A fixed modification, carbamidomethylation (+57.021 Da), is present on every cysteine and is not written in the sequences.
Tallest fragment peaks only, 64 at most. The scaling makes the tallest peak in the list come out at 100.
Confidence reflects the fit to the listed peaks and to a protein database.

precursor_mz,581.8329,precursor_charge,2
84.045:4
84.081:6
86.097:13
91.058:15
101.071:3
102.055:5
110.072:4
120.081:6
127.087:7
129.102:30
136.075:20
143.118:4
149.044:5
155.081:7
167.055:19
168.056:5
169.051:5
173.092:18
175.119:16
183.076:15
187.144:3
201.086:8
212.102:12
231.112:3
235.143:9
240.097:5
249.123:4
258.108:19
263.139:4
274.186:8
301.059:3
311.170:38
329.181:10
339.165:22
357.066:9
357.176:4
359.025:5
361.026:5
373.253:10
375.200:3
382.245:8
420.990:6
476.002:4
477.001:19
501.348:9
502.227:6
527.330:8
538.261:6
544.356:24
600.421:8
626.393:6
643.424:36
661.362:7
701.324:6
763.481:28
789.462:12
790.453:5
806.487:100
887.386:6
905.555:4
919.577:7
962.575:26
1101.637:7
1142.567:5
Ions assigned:
mz,ion
175.12,y1 +R
274.19,y2 +V
373.25,y3 +V
544.36,y4 +K(carb)
643.42,y5 +V
806.49,y6 +Y
905.56,y7 +V
962.58,y8 +G
201.09,b2 +EA
258.11,b3 +G
357.18,b4 +V
527.33,y4-NH3
626.39,y5-NH3
789.46,y6-NH3
183.08,b2-H2O
240.10,b3-H2O
339.17,b4-H2O
502.23,b5-H2O
102.06,a1
173.09,a2
329.18,a4
235.14,internal VY-CO
263.14,internal VY
84.05,imm. E-H2O
136.08,imm. Y
Assignment: EAGVYVK(carb)VVR, probability 0.90
Modifications: carbamylation on K7 | Chemical formula: C52H87N15O15 | Monoisotopic mass: 1161.6506 Da | Error: +0.5 ppm | Explained intensity: 53% | Backbone bonds with an ion: 8 of 9 | Source protein: Large ribosomal subunit protein uL10 (rplJ, Q9HWC7) | Protein's organism: Pseudomonas aeruginosa | Neutral mass: 1161.651 Da

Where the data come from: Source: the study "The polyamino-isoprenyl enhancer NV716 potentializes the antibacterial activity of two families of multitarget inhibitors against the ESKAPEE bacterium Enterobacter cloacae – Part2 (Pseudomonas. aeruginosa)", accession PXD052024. The sample analysed here came from Pseudomonas aeruginosa BWHPSA046. Lysate (1 mg/mL) incubated with CyC32yne 200 µM or DMSO overnight; click reaction with desthiobiotin-PEG3-azide; acetone precipitation; streptavidin enrichment; in-gel trypsin digestion; nanoLC-MS/MS on Q Exactive Plus (HCD). Sample conditions: strain: PAO1; material: total cell lysate; extract: streptavidin enrichment of desthiobiotin-clicked proteins. For digestion, trypsin was used. Instrument | Q Exactive Plus. Peaks come from MaxQuant's processed lists, in which most multiply charged fragments are given as 1+.